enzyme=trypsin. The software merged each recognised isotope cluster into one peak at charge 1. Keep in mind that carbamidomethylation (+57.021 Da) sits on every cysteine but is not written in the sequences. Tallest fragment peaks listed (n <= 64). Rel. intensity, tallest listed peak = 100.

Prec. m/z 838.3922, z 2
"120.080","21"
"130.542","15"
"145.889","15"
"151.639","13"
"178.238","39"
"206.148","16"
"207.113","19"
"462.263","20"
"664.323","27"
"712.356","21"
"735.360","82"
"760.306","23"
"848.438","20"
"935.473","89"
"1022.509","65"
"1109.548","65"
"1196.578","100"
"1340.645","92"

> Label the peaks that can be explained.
[(462.263, "y4"), (664.323, "y6 +SD"), (735.360, "y7 +A"), (848.438, "y8 +L"), (935.473, "y9 +S"), (1022.509, "y10 +S"), (1109.548, "y11 +S"), (1196.578, "y12 +S"), (1340.645, "y14 +GS"), (207.113, "a2"), (120.080, "immonium F")]

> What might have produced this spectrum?
FSTGSSSSSLASDSLSR (confidence 99%)

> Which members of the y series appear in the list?
y4, y6, y7, y8, y9, y10, y11, y12 and y14.

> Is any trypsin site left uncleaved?
No, none.

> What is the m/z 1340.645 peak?
Peak m/z 1340.645 -> y14: the last 14 residues (GSSSSSLASDSLSR), charge 1+.